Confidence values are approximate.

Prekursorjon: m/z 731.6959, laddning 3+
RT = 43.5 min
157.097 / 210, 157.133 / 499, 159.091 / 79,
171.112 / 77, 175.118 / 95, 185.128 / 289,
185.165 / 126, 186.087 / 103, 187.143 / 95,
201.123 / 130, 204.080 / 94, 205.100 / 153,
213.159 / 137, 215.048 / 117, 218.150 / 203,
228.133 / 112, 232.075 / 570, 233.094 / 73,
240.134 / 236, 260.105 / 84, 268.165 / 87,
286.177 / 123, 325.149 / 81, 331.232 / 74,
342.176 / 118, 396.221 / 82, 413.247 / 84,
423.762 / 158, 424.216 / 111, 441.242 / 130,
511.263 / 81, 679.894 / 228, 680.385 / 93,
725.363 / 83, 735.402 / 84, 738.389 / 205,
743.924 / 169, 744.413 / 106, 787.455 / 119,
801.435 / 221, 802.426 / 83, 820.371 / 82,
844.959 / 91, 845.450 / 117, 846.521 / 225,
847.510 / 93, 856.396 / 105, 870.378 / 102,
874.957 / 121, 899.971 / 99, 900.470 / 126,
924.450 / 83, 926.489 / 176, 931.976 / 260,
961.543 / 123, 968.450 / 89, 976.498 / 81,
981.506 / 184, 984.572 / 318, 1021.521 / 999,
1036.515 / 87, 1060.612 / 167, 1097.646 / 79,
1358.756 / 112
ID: AC[+57.0215]VNM[+15.9949]DQGGAIVDLRPYVAK [0.99]
Mods: carbamidomethylation on C2 and oxidation on M5
Calculated monoisotopic mass: 2192.0718 Da
Share of listed intensity explained: 33%
Bonds covered: 10 of 19
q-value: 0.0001
Observed mass: 2192.066 Da
Order not shown by the fragments: A1-C2, G8-I11, L14-V18, A19-K20
Labelled peaks:
int GGA 186.087
y2-NH3 201.123
a2 204.080
y2 218.150
b2 232.075
y7++ 423.762
y13++ 679.894
y14-NH3++ 735.402
y14++ 743.924
y15++ 801.435
y7 846.521
y16++ 874.957
y17-CH4SO++ 899.971
y17-CH4SO++ 13C 900.470
y17++ 931.976
y8 961.543
y18++ 981.506
y9 1060.612

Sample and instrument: Proteins were digested with trypsin.